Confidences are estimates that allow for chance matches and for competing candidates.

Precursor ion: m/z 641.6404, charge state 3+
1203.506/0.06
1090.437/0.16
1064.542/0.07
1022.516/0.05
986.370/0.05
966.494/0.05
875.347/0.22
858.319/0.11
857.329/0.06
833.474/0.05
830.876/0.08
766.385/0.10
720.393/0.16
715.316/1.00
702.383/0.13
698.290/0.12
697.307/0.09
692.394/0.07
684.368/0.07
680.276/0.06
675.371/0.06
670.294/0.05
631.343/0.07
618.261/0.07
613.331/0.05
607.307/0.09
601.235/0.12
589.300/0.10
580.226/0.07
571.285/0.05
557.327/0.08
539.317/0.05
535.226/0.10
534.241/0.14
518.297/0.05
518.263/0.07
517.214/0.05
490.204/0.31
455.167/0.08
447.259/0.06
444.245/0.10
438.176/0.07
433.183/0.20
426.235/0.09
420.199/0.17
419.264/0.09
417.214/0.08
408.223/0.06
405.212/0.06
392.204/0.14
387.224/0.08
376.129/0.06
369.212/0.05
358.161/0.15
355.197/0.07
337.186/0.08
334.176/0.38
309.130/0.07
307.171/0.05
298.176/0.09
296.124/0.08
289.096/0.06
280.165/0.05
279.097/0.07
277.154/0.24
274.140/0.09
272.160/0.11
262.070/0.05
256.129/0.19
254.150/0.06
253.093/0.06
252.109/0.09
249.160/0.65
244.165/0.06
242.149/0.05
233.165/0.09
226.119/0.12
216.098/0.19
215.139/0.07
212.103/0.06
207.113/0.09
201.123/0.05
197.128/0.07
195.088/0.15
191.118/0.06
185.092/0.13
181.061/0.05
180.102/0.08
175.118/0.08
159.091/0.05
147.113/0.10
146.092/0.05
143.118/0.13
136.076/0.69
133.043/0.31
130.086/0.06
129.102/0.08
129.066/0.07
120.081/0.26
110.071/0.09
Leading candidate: LYGITTALSQC[+57.0215]PQGHNY (very high)
Calculated monoisotopic mass: 1921.8992 Da; Bond coverage: 11 of 16; Protein: Nidogen-1 (NID1, P14543); Protein positions: 1195-1211
Fragment matches:
715.316: y6
136.076: imm Y
249.160: a2
334.176: b3
490.204: y4
133.043: imm C(cam)
277.154: b2
875.347: y7
433.183: y3
216.098: internal-SQ
256.129: internal-TTA-H2O
420.199: internal-PQGH
720.393: b7
1090.437: y9
358.161: y6++
195.088: internal-GH
534.241: internal-PQGHN
702.383: b7-H2O
226.119: internal-PQ
601.235: y5-NH3
698.290: y6-NH3
858.319: y7-NH3
272.160: internal-GIT
419.264: a4
274.140: internal-TTA
252.109: internal-HN
110.071: imm H
296.124: y2
387.224: internal-ITTA
309.130: internal-GHN
438.176: y7++
692.394: a7
618.261: y5
631.343: b6-H2O
279.097: y2-NH3
197.128: internal-IT-H2O
215.139: internal-IT
254.150: internal-GIT-H2O
289.096: internal-QC[+57.0215]
376.129: internal-SQC[+57.0215]
447.259: b4
201.123: internal-LS
833.474: b8
986.370: y8-NH3

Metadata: Sample species: Homo sapiens. The sample: clinical group: histologically normal; time: adult; material: urinary bladder; extract: basic reversed-phase peptide fractionation; method: basic reversed-phase fractionation, LTQ Orbitrap Elite; fraction: 02. The technique used to fragment the peptides was HCD.